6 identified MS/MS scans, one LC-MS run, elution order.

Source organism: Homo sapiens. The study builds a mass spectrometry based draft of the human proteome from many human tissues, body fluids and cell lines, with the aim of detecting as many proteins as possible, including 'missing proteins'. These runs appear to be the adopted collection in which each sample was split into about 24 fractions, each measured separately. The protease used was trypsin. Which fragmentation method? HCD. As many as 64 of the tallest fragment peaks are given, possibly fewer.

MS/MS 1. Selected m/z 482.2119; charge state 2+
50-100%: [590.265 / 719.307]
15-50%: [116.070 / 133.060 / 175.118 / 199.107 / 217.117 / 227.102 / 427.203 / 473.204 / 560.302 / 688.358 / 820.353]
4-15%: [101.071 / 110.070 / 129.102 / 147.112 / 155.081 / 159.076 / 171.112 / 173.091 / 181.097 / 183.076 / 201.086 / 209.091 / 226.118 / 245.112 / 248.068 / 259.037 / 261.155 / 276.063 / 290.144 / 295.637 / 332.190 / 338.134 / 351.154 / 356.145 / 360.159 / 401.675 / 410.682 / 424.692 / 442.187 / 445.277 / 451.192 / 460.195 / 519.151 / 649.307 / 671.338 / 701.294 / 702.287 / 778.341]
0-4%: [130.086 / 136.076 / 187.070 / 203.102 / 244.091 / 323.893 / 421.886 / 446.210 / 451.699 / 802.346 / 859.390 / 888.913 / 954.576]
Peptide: [+42.0106]-TTEYHDR [99%]
Fragment assignments: y1 = 175.118, y2 = 290.144, y3 = 427.203, y4 = 590.265, y4 2+ = 295.637, y5 = 719.307, y5 2+ = 360.159, y6 = 820.353, y6 2+ = 410.682, b2 = 245.112, y5-H2O = 701.294, y5-NH3 = 702.287, y5-H2O 2+ = 351.154, y6-H2O = 802.346, y6-H2O 2+ = 401.675, b2-H2O = 227.102, b3-H2O = 356.145, a1 = 116.070, a2 = 217.117, prec-H2O 2+ = 473.204, immonium H = 110.070, immonium Y = 136.076

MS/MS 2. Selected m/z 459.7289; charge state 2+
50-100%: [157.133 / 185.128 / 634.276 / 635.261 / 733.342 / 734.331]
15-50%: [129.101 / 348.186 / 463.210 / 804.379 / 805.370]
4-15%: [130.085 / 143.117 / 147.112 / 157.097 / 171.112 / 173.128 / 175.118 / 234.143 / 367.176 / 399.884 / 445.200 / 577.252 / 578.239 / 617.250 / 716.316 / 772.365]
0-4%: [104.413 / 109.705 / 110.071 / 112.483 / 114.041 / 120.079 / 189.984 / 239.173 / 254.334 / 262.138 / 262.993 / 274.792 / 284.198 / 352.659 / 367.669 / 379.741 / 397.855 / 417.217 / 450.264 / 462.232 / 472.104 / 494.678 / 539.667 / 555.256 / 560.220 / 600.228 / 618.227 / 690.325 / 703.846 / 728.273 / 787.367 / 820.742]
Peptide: LAVGDN[+0.9840]NSK [98%]
Fragment assignments: y1 = 147.112, y2 = 234.143, y3 = 348.186, y4 = 463.210, y5 = 578.239, y6 = 635.261, y7 = 734.331, y7 2+ = 367.669, y8 = 805.370, b2 = 185.128, b3 = 284.198, y1-H2O = 129.101, y1-NH3 = 130.085, y4-H2O = 445.200, y6-H2O = 617.250, y6-NH3 = 618.227, y7-H2O = 716.316, y8-H2O = 787.367, a2 = 157.133, internal AV-CO = 143.117, internal VG = 157.097, internal AV = 171.112

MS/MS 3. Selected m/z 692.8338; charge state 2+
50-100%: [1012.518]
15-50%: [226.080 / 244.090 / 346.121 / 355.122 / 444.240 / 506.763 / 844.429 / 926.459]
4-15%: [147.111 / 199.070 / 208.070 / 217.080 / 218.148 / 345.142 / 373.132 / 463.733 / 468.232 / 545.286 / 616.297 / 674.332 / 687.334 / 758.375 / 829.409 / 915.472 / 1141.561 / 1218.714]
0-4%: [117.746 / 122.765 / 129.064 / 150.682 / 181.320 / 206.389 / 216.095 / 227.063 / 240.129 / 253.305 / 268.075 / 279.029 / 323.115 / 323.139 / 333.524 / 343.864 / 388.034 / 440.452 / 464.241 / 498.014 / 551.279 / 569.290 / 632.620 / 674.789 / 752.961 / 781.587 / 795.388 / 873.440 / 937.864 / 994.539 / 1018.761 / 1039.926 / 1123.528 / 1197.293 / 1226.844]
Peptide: [+42.0106]-NSEPAGLETPEAK [99%]
Fragment assignments: y1 = 147.111, y2 = 218.148, y4 = 444.240, y5 = 545.286, y6 = 674.332, y8 = 844.429, y9 = 915.472, y10 = 1012.518, y10 2+ = 506.763, y11 = 1141.561, b2 = 244.090, b3 = 373.132, b2-H2O = 226.080, b2-NH3 = 227.063, b3-H2O = 355.122, a1 = 129.064, a2 = 216.095, a3 = 345.142, internal SE-H2O = 199.070, internal SE = 217.080, internal PAGLET = 569.290

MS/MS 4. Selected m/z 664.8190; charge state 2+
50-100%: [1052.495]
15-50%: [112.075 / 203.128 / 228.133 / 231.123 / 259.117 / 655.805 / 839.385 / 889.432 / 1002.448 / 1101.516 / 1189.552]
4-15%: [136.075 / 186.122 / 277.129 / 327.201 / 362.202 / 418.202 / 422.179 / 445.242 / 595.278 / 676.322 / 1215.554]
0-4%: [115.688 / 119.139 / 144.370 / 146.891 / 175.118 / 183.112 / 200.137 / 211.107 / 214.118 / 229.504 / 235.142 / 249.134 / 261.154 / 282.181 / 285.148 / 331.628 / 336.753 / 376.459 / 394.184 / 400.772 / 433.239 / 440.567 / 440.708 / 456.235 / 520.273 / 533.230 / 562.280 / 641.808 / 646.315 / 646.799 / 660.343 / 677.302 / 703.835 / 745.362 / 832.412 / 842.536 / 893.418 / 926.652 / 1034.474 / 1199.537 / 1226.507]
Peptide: [+42.0106]-PHYGSVLDNER [90%]
Fragment assignments: y1 = 175.118, y3 = 418.202, y4 = 533.230, y5 = 646.315, y7 = 832.412, y8 = 889.432, y9 = 1052.495, y10 = 1189.552, y10 2+ = 595.278, b2 = 277.129, b2-H2O = 259.117, b3-H2O = 422.179, b8-H2O = 893.418, a1 = 112.075, a2 = 249.134, prec-H2O 2+ = 655.805, immonium Y = 136.075

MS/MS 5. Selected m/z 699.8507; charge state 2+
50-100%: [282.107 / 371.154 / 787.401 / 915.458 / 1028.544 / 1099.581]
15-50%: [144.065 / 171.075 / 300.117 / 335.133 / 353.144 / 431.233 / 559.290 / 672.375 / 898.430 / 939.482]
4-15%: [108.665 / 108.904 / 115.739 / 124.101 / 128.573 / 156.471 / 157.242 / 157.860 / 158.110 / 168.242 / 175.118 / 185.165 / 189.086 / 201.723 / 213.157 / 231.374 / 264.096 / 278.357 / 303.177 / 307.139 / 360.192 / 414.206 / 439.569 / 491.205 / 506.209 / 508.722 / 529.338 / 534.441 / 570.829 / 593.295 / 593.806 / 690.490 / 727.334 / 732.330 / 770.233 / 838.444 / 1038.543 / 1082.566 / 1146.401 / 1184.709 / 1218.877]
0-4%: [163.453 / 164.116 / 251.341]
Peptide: [+42.0106]-EQALQDLQQQR [99%]
Fragment assignments: y1 = 175.118, y2 = 303.177, y3 = 431.233, y4 = 559.290, y5 = 672.375, y6 = 787.401, y7 = 915.458, y8 = 1028.544, y9 = 1099.581, b2 = 300.117, b3 = 371.154, y3-NH3 = 414.206, y7-NH3 = 898.430, b2-H2O = 282.107, b3-H2O = 353.144, a1 = 144.065

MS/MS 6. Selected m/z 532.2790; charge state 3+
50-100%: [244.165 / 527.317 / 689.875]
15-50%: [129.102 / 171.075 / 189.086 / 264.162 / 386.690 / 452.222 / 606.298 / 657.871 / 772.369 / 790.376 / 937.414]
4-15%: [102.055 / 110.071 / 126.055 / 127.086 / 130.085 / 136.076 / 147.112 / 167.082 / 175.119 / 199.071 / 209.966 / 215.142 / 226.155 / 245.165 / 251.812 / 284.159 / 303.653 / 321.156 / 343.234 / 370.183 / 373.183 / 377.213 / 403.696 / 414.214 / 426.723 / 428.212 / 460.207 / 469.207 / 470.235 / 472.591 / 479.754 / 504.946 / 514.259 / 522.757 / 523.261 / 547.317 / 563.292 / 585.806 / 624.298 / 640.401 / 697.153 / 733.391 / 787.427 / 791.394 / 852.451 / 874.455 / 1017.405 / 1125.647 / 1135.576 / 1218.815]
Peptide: ESPRPGPSM[+15.9949]LPSVPK [99%]
Fragment assignments: y1 = 147.112, y2 = 244.165, y3 = 343.234, y5 = 527.317, y5 2+ = 264.162, y6 = 640.401, y7 = 787.427, y13 2+ = 689.875, y14 2+ = 733.391, b4 = 470.235, y1-H2O = 129.102, y1-NH3 = 130.085, y2-H2O = 226.155, b2-H2O = 199.071, b4-H2O = 452.222, b6-H2O = 606.298, b6-H2O 2+ = 303.653, b8-H2O = 790.376, b9-H2O = 937.414, b9-H2O 2+ = 469.207, a1 = 102.055, a2 = 189.086, internal PSV = 284.159